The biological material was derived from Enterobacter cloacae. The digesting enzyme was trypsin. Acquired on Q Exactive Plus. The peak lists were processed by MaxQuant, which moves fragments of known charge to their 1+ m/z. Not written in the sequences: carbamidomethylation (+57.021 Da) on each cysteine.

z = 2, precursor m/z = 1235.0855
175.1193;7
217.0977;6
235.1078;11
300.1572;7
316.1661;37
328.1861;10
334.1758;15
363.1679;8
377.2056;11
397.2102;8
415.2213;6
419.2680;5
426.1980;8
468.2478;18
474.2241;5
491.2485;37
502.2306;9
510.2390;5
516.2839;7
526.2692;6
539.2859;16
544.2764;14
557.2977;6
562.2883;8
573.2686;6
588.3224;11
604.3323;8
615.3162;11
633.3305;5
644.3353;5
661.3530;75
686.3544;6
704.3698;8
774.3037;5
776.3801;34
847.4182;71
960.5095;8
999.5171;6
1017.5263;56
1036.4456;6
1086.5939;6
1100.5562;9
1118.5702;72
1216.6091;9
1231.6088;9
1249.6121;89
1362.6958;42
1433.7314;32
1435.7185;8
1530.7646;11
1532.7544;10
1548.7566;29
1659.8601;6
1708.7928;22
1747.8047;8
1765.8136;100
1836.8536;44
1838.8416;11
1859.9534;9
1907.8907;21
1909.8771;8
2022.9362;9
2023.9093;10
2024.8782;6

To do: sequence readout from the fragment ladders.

A precursor at m/z 1235.0855 with charge 2+ means a neutral mass of 2468.156 Da.

y ions in order from the C-terminus, measured from water plus a proton (19.018):
y 377.2056: +358.1878 = a gap, left open
y 491.2485: +114.0429 = N
y 604.3323: +113.0838 = L/I
y 661.3530: +57.0207 = G
y 776.3801: +115.0271 = D
y 847.4182: +71.0381 = A
y 960.5095: +113.0913 = L/I
y 1017.5263: +57.0168 = G
y 1118.5702: +101.0439 = T
y 1249.6121: +131.0419 = M
y 1362.6958: +113.0837 = L/I
y 1433.7314: +71.0356 = A
y 1548.7566: +115.0252 = D
y 1708.7928: +160.0362 = C(+57.02)
y 1765.8136: +57.0208 = G
y 1836.8536: +71.0400 = A
y 1907.8907: +71.0371 = A
y 2022.9362: +115.0455 = D
Subtracting the last y ion from MH+: 446.23 = a gap, left open

b ladder, read from the N-terminal end, beginning with a proton (1.007):
b2 235.1078: +234.1005 = a mass that would fit A + Y, or F + S, or H + P
b3 334.1758: +99.0680 = V
b5 562.2883: +228.1125 = a mass that would fit D + L/I, or E + V, or M + P
b6 633.3305: +71.0422 = A
b7 704.3698: +71.0393 = A
b 1036.4456: +332.0758 = a gap, left open

The complement of y 2022.9362 lies 113.06 from b 334.1758: L/I

Putting the steps together: [234.1005]VLDAAGCDALMTGLADGLN[358.1878]. This is not a full sequence. L = Leu or Ile.

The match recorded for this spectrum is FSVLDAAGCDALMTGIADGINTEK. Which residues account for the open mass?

FS accounts for the 234.1005 gap (calc. 234.100).
TEK accounts for the 358.1878 gap (calc. 358.185).
Total: 2468.156 Da calculated, 2468.156 Da from the precursor.

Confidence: 0.99
Labelled peaks: 1765.8136: y17, 1249.6121: y12, 661.3530: y6, 1118.5702: y11, 847.4182: y8, 1017.5263: y10, 1836.8536: y18, 1362.6958: y13, 491.2485: y4, 316.1661: b3-H2O, 776.3801: y7, 1433.7314: y14, 1548.7566: y15, 1708.7928: y16, 1907.8907: y19, 334.1758: b3, 544.2764: b5-H2O, 615.3162: b6-H2O, 377.2056: y3, 1530.7646: y15-H2O, 235.1078: b2, 328.1861: internal VLD, 2022.9362: y20, 1100.5562: y11-H2O, 1231.6088: y12-H2O, 562.2883: b5, 604.3323: y5, 1747.8047: y17-H2O, 704.3698: b7, 960.5095: y9, 300.1572: internal LDA, 999.5171: y10-H2O, 686.3544: b7-H2O, 217.0977: b2-H2O, 1036.4456: b10, 415.2213: internal SVLD, 474.2241: y4-NH3, 633.3305: b6, 644.3353: y6-NH3